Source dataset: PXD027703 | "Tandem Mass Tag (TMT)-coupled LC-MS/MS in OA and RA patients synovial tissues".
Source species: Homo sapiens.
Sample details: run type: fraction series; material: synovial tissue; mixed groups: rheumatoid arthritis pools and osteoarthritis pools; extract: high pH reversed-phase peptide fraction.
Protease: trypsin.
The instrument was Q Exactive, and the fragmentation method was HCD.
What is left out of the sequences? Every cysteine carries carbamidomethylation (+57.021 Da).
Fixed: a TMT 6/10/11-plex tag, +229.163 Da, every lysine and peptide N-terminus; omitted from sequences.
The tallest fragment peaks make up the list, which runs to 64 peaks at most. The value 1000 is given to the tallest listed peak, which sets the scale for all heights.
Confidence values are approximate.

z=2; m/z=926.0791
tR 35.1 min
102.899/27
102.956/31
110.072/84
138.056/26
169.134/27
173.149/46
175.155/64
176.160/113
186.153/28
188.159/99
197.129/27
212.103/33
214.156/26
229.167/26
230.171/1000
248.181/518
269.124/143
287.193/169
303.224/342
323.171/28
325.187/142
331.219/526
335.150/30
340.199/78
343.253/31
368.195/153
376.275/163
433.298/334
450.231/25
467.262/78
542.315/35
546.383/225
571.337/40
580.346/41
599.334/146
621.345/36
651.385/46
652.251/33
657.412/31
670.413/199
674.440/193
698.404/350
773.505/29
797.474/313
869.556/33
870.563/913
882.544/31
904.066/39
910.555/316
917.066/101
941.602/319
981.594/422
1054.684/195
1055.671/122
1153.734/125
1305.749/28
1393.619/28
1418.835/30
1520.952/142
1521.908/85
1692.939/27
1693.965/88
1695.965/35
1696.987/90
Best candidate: TPNGVVLAPVQLGK
How sure: confident
Modifications: only the fixed ones
Molecular formula: C79[13C]8H149N19[15N]2O22
Share of listed intensity explained: 76%
Bond coverage: 12 of 13
Protein match: Cytoplasmic dynein 1 heavy chain 1 (DYNC1H1, Q14204)
Position in protein: 2644-2657
Neutral mass: 1850.144 Da
Peak identities: 169.134: int PV-CO, 197.129: int PV, 212.103: int PN, 230.171: cleaved tag, 269.124: int PNG, 303.224: a1+, 325.187: int PVQ, 331.219: b1+, 368.195: int PNGV, 376.275: y1+, 433.298: y2+, 467.262: int PNGVV, 542.315: b3+, 546.383: y3+, 571.337: a4+, 580.346: int PNGVVL, 599.334: b4+, 657.412: y4-NH3+, 670.413: a5+, 674.440: y4+, 698.404: b5+, 773.505: y5+, 797.474: b6+, 870.563: y6+, 910.555: b7+, 917.066: precursor-H2O++, 941.602: y7+, 981.594: b8+, 1054.684: y8+, 1153.734: y9+, 1520.952: y13+